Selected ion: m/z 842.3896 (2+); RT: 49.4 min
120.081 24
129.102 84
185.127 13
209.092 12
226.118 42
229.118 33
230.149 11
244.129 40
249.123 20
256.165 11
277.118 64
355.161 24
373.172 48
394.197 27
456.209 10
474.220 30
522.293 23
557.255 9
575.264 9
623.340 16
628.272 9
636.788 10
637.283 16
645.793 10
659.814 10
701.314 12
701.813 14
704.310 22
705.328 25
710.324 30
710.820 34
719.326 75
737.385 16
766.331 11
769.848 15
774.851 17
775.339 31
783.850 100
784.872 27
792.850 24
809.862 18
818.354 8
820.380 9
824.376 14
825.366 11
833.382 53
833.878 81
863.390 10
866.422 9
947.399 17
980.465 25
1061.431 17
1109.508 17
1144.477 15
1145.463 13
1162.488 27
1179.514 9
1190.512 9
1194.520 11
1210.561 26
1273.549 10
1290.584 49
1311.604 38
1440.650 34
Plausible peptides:
- DKETTENENTKFEV | firm, 99%
Mods: none
Calculated mass: 1682.7635 Da
Share of listed intensity explained: 79%
Cleavages seen: 13 of 13
Neutral mass: 1682.765 Da
Annotated peaks: imm(F) 120.081, b2-18 226.118, y2-18 229.118, internal TK 230.149, b2 244.129, internal FE-28 249.123, internal FE 277.118, b3-18 355.161, b3 373.172, y3 394.197, b4-18 456.209, b4 474.220, y4 522.293, b5-18 557.255, b5 575.264, y5 623.340, b11-18^2+ 636.788, b11-17^2+ 637.283, b11^2+ 645.793, b6 704.310, b12-18^2+ 710.324, b12-17^2+ 710.820, b12^2+ 719.326, y6 737.385, b13-18^2+ 774.851, b13-17^2+ 775.339, b13^2+ 783.850, y13^2+ 784.872, b7 818.354, parent-18^2+ 833.382, parent-17^2+ 833.878, y7 866.422, b8 947.399, y8 980.465, b9 1061.431, y9 1109.508, b10-18 1144.477, b10-17 1145.463, b10 1162.488, y10 1210.561, b11-17 1273.549, b11 1290.584, y11 1311.604, y12 1440.650

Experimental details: Sample source (organism): Homo sapiens. Precursors were fragmented using HCD.